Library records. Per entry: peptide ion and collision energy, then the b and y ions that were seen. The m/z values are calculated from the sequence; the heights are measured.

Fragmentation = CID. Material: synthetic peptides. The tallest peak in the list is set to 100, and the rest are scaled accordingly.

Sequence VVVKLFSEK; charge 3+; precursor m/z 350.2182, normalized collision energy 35
147.113	1	y1
182.097	1	y3^2+
199.144	14	b2
255.632	1	y4^2+
270.199	1	b5^2+
276.155	1	y2
298.213	1	b3
312.174	1	y5^2+
343.734	1	b6^2+
363.187	1	y3
376.221	2	y6^2+
387.250	1	b7^2+
425.755	100	y7^2+
426.307	40	b4
475.289	27	y8^2+
510.256	1	y4
539.392	1	b5
623.340	4	y5
686.460	1	b6
751.435	1	y6
773.492	1	b7

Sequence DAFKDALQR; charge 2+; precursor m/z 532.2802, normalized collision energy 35
175.119	5	y1
187.071	3	b2
244.153	1	y4^2+
289.134	7	b5^2+
303.178	6	y2
334.140	5	b3
365.714	23	y6^2+
416.262	10	y3
439.248	51	y7^2+
445.224	1	b8^2+
462.235	5	b4
474.767	61	y8^2+
487.299	39	y4
577.262	13	b5
602.326	100	y5
648.299	3	b6
730.421	35	y6
761.383	2	b7
877.489	6	y7
889.441	2	b8
948.526	1	y8

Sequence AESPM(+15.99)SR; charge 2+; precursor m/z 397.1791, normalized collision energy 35
175.119	2	y1
201.087	47	b2
253.623	4	y4^2+
262.151	1	y2
288.119	67	b3
297.139	27	y5^2+
361.661	3	y6^2+
385.172	6	b4
409.186	1	y3
506.239	29	y4
532.207	1	b5
593.271	100	y5
619.239	1	b6
722.314	1	y6